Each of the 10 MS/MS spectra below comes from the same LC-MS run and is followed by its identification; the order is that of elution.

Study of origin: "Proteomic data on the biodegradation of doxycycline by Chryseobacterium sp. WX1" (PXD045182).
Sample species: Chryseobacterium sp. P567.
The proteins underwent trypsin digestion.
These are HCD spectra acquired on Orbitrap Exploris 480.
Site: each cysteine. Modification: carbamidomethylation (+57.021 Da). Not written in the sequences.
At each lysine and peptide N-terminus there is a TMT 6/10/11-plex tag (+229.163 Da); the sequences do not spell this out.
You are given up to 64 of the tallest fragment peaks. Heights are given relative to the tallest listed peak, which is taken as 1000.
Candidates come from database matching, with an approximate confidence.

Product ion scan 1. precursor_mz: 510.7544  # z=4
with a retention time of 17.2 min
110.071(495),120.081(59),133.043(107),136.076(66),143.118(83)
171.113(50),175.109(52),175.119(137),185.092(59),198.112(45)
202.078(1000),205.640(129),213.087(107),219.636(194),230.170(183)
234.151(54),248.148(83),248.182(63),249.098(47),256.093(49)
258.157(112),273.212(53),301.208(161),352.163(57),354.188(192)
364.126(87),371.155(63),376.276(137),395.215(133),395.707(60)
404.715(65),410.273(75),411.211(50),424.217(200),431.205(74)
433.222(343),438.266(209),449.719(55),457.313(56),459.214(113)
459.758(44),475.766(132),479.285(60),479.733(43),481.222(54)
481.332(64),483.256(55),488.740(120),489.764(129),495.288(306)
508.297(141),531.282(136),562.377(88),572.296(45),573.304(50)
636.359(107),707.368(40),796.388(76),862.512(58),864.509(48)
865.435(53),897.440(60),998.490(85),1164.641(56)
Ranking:
1. AHGPDTGITTCQLHM(ox)R (99%)
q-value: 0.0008
Neutral mass: 2038.988 Da
Peak assignments: 110.071 [Imm-H], 433.222 [b7^2], 495.288 [b3], 438.266 [b2], 424.217 [b7-18^2], 219.636 [b2^2], 354.188 [b5^2], 230.170 [tag ion], 301.208 [b1], 508.297 [y4-64], 175.119 [y1], 531.282 [b9-18^2], 395.215 [y3-64], 489.764 [b8^2], 459.214 [y3], 258.157 [y2-64], 213.087 [int. PD], 636.359 [y5-64], 133.043 [Imm-C(cam)], 998.490 [y8-64], 143.118 [int. GI-28], 248.148 [b3^2], 796.388 [y6-64], 410.273 [a2], 404.715 [b6^2], 371.155 [int. GPDT], 897.440 [y7-64], 395.707 [b6-18^2], 185.092 [int. PD-28], 481.222 [y7^2], 865.435 [b7], 273.212 [a1], 171.113 [int. GI], 572.296 [y4], 707.368 [b5]

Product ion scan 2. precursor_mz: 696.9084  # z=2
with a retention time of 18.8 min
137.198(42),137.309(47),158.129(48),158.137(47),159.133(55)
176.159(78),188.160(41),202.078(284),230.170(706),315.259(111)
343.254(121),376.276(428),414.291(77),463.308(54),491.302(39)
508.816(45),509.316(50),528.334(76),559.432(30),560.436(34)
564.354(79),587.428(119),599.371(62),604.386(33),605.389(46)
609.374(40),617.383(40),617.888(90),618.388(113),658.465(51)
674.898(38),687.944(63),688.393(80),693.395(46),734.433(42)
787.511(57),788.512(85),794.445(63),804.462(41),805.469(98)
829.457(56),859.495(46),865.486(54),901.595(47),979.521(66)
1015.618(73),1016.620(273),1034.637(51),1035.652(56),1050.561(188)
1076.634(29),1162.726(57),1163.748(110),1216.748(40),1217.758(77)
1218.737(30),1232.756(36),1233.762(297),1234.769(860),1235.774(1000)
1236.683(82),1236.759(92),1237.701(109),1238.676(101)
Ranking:
1. IANATETSK (99%)
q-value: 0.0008
Neutral mass: 1391.802 Da
Peak assignments: 230.170 [tag ion], 376.276 [y1], 1050.561 [y8], 343.254 [b1], 315.259 [a1], 688.393 [precursor-17^2], 564.354 [y3], 414.291 [b2], 528.334 [b3], 979.521 [y7], 794.445 [y5], 599.371 [b4], 829.457 [b6], 463.308 [y2], 865.486 [y6], 693.395 [y4]

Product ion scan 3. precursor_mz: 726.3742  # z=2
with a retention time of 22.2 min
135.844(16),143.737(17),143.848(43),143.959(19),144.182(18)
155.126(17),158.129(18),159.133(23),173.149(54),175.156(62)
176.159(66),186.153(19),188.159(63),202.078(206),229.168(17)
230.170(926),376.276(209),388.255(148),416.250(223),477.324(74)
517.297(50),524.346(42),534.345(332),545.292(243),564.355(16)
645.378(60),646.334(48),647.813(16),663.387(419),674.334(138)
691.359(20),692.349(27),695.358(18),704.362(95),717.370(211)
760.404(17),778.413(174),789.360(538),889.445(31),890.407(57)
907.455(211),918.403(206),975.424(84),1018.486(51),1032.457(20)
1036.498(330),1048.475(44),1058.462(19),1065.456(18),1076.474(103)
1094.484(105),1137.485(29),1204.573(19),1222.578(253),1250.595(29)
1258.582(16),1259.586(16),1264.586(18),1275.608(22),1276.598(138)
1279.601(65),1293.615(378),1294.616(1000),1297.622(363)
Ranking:
1. WEEDEGTK (99%)
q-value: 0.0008
Neutral mass: 1450.734 Da
Peak assignments: 230.170 [tag ion], 789.360 [b4], 663.387 [y4], 534.345 [y3], 1036.498 [y7], 545.292 [b2], 416.250 [b1], 717.370 [precursor-18^2], 907.455 [y6], 376.276 [y1], 918.403 [b5], 778.413 [y5], 388.255 [a1], 674.334 [b3], 1076.474 [b7], 975.424 [b6], 477.324 [y2], 645.378 [y4-18], 890.407 [a5], 1018.486 [y7-18], 517.297 [a2], 646.334 [a3], 1048.475 [a7], 889.445 [y6-18], 1058.462 [b7-18], 760.404 [y5-18]

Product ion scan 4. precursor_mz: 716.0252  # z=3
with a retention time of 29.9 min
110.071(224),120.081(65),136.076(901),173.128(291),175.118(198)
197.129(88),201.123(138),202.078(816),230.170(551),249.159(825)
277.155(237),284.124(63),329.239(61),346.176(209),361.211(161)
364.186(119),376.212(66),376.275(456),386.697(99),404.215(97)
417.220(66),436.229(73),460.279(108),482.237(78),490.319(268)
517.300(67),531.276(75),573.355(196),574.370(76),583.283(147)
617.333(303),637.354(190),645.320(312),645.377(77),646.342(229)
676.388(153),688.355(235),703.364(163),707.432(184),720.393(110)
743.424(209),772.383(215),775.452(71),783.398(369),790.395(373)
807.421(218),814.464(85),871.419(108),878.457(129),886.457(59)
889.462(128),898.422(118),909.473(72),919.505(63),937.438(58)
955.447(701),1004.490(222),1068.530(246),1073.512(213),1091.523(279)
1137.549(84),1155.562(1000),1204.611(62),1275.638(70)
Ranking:
1. MVGEGSVDSLASM(ox)M(ox)NK (99%)
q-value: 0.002
Neutral mass: 2145.054 Da
Peak assignments: 230.170 [tag ion], 376.275 [y1], 790.395 [b6], 1091.523 [b9], 490.319 [y2], 646.342 [b4], 1004.490 [b8], 807.421 [y5-64], 772.383 [b6-18], 1073.512 [b9-18], 573.355 [y3-64], 637.354 [y3], 703.364 [b5], 361.211 [b1], 878.457 [y6-64], 889.462 [b7], 720.393 [y4-64], 871.419 [y5], 460.279 [b2], 1275.638 [b11], 517.300 [b3], 1204.611 [b10]

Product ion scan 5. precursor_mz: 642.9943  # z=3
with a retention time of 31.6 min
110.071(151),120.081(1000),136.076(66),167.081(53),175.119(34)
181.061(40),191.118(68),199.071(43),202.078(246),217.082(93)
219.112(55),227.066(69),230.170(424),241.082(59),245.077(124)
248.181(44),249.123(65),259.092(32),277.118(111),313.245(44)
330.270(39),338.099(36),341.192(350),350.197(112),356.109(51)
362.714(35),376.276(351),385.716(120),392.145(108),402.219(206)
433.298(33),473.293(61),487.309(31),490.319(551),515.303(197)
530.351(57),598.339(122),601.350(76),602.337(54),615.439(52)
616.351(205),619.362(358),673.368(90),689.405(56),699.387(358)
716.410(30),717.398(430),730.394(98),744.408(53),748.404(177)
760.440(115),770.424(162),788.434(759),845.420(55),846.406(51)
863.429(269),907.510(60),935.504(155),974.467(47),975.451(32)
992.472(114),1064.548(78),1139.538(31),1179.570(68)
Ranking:
1. GDITTAFEDEENK (99%)
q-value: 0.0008
Neutral mass: 1925.961 Da
Peak assignments: 120.081 [Imm-F], 788.434 [b6], 490.319 [y2], 717.398 [b5], 230.170 [tag ion], 619.362 [y3], 699.387 [b5-18], 376.276 [y1], 863.429 [y5], 402.219 [b2], 616.351 [b4], 515.303 [b3], 748.404 [y4], 770.424 [b6-18], 935.504 [b7], 245.077 [int. ED], 598.339 [b4-18], 760.440 [a6], 992.472 [y6], 277.118 [int. FE], 392.145 [int. FED], 730.394 [y4-18], 217.082 [int. ED-28], 1064.548 [b8], 601.350 [y3-18], 227.066 [int. ED-18], 191.118 [int. AF-28], 1179.570 [b9], 249.123 [int. FE-28], 473.293 [y2-17], 907.510 [a7], 241.082 [int. EE-18], 689.405 [a5], 845.420 [y5-18], 219.112 [int. AF], 602.337 [y3-17], 846.406 [y5-17], 974.467 [y6-18], 975.451 [y6-17], 259.092 [int. EE], 487.309 [a3], 1139.538 [y7]

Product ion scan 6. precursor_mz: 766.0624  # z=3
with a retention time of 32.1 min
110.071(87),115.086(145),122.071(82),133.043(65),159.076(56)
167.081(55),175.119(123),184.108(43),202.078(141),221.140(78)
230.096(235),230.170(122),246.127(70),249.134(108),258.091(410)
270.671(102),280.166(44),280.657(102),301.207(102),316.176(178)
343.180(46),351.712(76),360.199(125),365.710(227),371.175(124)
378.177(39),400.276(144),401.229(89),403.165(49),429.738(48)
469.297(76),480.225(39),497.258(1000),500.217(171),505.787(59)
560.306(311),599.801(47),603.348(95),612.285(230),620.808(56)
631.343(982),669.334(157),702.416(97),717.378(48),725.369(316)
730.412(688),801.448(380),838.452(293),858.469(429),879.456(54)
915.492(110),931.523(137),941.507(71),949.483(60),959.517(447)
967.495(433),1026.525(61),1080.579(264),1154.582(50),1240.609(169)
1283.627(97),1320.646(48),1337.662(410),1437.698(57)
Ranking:
1. AVCAVAGTPCIEIIDHGQR (99%)
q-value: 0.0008
Neutral mass: 2295.165 Da
Peak assignments: 497.258 [y4], 631.343 [b4], 730.412 [b5], 959.517 [b8], 967.495 [y8], 858.469 [b7], 1337.662 [y11], 258.091 [int. PC], 801.448 [b6], 725.369 [y6], 560.306 [b3], 838.452 [y7], 1080.579 [y9], 230.096 [int. PC-28], 612.285 [y5], 500.217 [int. PCIE], 1240.609 [y10], 669.334 [y11^2], 400.276 [b2], 931.523 [a8], 360.199 [y3], 371.175 [int. PCI], 175.119 [y1], 230.170 [tag ion], 249.134 [y4^2], 301.207 [b1], 702.416 [a5], 603.348 [a4], 110.071 [Imm-H], 941.507 [b8-18], 133.043 [Imm-C(cam)], 949.483 [y8-18], 620.808 [y10^2], 159.076 [int. GT], 403.165 [int. CIE], 1320.646 [y11-17]

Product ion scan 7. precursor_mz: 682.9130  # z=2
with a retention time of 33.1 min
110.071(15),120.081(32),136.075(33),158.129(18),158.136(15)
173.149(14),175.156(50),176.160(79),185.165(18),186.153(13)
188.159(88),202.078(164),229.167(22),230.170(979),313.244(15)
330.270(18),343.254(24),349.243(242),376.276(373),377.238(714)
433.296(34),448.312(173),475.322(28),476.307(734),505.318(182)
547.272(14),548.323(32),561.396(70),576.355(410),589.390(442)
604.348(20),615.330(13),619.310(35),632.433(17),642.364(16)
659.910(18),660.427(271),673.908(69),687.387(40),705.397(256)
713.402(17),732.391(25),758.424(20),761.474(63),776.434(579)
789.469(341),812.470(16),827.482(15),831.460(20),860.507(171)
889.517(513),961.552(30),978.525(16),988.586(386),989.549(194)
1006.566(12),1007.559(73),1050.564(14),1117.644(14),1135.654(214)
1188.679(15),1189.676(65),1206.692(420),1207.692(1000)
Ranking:
1. FVIAEAEK (99%)
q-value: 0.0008
Neutral mass: 1363.811 Da
Peak assignments: 230.170 [tag ion], 476.307 [b2], 377.238 [b1], 776.434 [y5], 889.517 [y6], 589.390 [b3], 576.355 [y3], 988.586 [y7], 376.276 [y1], 789.469 [b5], 660.427 [b4], 705.397 [y4], 349.243 [a1], 989.549 [b7], 505.318 [y2], 448.312 [a2], 860.507 [b6], 561.396 [a3], 673.908 [precursor-18^2], 761.474 [a5], 687.387 [y4-18], 120.081 [Imm-F], 961.552 [a7], 758.424 [y5-18], 632.433 [a4]

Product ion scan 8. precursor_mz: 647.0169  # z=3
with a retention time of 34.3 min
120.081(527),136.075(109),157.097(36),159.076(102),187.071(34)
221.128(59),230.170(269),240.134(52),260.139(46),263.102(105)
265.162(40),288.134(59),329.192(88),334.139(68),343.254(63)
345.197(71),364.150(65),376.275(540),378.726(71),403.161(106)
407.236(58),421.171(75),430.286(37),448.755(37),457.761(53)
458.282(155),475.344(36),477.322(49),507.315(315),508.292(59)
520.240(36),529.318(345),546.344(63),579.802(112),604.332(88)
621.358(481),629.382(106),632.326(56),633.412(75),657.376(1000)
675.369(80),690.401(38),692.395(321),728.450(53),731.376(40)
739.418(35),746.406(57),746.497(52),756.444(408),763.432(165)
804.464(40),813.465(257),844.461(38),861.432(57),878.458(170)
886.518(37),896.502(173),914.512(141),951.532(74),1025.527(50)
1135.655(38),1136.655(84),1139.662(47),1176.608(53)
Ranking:
1. DIAQVGTFDAANMK (99%)
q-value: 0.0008
Neutral mass: 1938.029 Da
Peak assignments: 657.376 [b4], 376.275 [y1], 120.081 [Imm-F], 621.358 [y3], 756.444 [b5], 529.318 [b3], 692.395 [y4], 507.315 [y2], 230.170 [tag ion], 813.465 [b6], 896.502 [b7-18], 878.458 [y6], 763.432 [y5], 458.282 [b2], 914.512 [b7], 629.382 [a4], 263.102 [int. FD], 159.076 [int. GT], 604.332 [y3-17], 675.369 [y4-17], 421.171 [int. GTFD], 345.197 [b1], 334.139 [int. FDA], 364.150 [int. TFD], 861.432 [y6-17], 746.406 [y5-17], 728.450 [a5], 1176.608 [b9], 1025.527 [y7], 886.518 [a7], 430.286 [a2], 157.097 [int. VG], 739.418 [b5-17], 187.071 [int. DA]

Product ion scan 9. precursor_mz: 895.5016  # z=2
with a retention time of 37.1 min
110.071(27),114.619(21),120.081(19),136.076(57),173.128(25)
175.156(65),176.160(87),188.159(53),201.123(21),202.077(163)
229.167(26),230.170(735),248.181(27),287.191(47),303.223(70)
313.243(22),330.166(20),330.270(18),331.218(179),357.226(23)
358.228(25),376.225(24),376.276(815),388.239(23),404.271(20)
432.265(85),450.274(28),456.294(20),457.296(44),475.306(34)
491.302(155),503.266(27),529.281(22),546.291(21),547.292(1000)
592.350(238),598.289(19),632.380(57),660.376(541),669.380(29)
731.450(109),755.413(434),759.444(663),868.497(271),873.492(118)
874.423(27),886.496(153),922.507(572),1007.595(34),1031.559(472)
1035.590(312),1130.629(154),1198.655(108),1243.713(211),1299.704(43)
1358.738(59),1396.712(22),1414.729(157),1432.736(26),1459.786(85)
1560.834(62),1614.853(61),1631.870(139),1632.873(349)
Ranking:
1. TTDLVYIYTDK (99%)
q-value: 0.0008
Neutral mass: 1788.989 Da
Peak assignments: 547.292 [b3], 376.276 [y1], 230.170 [tag ion], 759.444 [b5], 922.507 [b6], 660.376 [b4], 1031.559 [y6], 755.413 [y4], 1035.590 [b7], 868.497 [y5], 592.350 [y3], 1243.713 [y8], 331.218 [b1], 1414.729 [b10], 491.302 [y2], 1130.629 [y7], 886.496 [precursor-18^2], 731.450 [a5], 1198.655 [b8], 432.265 [b2], 1459.786 [y10], 303.223 [a1], 1358.738 [y9], 632.380 [a4], 136.076 [Imm-Y], 1299.704 [b9], 1007.595 [a7], 376.225 [int. LVY], 529.281 [b3-18], 1396.712 [b10-18], 330.166 [int. TDL], 404.271 [a2]

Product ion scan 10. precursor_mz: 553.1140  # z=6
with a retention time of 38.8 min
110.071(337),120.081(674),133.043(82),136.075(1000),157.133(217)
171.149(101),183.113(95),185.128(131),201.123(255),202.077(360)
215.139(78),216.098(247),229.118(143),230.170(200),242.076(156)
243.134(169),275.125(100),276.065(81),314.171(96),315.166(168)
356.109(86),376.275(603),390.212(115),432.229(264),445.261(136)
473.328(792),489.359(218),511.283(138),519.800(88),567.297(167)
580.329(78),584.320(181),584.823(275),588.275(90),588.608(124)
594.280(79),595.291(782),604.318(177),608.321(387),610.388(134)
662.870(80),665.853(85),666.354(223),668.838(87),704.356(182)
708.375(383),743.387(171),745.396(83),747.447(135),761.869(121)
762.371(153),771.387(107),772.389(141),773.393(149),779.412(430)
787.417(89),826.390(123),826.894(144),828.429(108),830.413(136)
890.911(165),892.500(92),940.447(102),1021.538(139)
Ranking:
1. DSYIALEVSQVVEEDAEGEHHHHPK (99%)
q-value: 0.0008
Neutral mass: 3312.640 Da
Peak assignments: 136.075 [Imm-Y], 473.328 [y2], 595.291 [b3], 376.275 [y1], 779.412 [b5], 708.375 [b4], 110.071 [Imm-H], 432.229 [b2], 201.123 [int. EV-28], 216.098 [int. SQ], 157.133 [int. IA-28], 230.170 [tag ion], 704.356 [y10^2], 604.318 [y8^2], 243.134 [int. LE], 315.166 [int. VSQ], 567.297 [a3], 890.911 [y13^2], 762.371 [y11^2 13C], 826.894 [y12^2 13C], 229.118 [int. EV], 1021.538 [b7], 511.283 [y6^2], 747.447 [y4], 610.388 [y3], 185.128 [int. IA], 826.390 [y12^2], 761.869 [y11^2], 940.447 [y14^2], 275.125 [int. HH], 314.171 [int. ALE], 892.500 [b6], 668.838 [y9^2], 594.280 [y13^3], 215.139 [int. LE-28]